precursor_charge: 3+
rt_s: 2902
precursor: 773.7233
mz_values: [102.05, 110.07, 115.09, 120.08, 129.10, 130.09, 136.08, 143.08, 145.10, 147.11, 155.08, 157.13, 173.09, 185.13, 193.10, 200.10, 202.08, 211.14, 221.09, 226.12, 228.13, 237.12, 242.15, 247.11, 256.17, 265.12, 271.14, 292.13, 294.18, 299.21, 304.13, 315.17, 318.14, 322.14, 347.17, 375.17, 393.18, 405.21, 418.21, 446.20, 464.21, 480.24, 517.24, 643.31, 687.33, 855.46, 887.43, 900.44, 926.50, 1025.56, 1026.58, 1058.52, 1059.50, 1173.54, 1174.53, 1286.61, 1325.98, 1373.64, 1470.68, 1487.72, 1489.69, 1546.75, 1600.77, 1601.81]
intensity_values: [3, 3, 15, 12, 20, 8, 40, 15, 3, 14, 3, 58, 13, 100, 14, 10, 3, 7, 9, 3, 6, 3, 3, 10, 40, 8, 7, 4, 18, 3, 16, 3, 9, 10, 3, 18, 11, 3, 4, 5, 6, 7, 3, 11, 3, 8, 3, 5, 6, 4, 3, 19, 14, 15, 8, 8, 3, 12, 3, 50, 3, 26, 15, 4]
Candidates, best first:
- LAAAGYTAINSLDGTKEYGEFK, probability 0.99
Modifications: none; Molecular formula: C104H159N25O35; Precursor mass error: +2.2 ppm; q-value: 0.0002; Precursor neutral mass: 2318.148 Da; Residues whose order the peaks leave open: L1-A2, A4-A8, G14-T15, K16-E17, G19-E20
Explained peaks:
185.13  b2
157.13  a2
1487.72  y13
136.08  imm. Y
256.17  b3
129.10  y1-H2O
1058.52  y9
294.18  y2
304.13  internal GYT-H2O
115.09  internal AA-CO
1600.77  y14
1173.54  y10
143.08  internal AA
1059.50  y20-NH3^2
193.10  internal GY-CO
147.11  y1
173.09  internal TA
120.08  imm. F
643.31  y5
393.18  internal AGYT
200.10  internal AAG
322.14  internal GYT
247.11  internal YT-H2O
221.09  internal GY
130.09  y1-NH3
265.12  internal YT
1286.61  y11
480.24  y4
271.14  internal AAAG
228.13  internal IN
900.44  y7
292.13  internal AGY
1470.68  y13-NH3
102.05  imm. E
237.12  internal YT-CO
155.08  internal TA-H2O
315.17  internal INS
145.10  internal TA-CO
202.08  internal NS
687.33  y12^2
405.21  y3-H2O

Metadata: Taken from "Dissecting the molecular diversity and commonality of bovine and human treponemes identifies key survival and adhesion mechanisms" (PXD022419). Experimental condition: organism: Treponema pedis; material: cell pellet. Peptides were generated by digestion with trypsin. The peptides were measured on Q Exactive.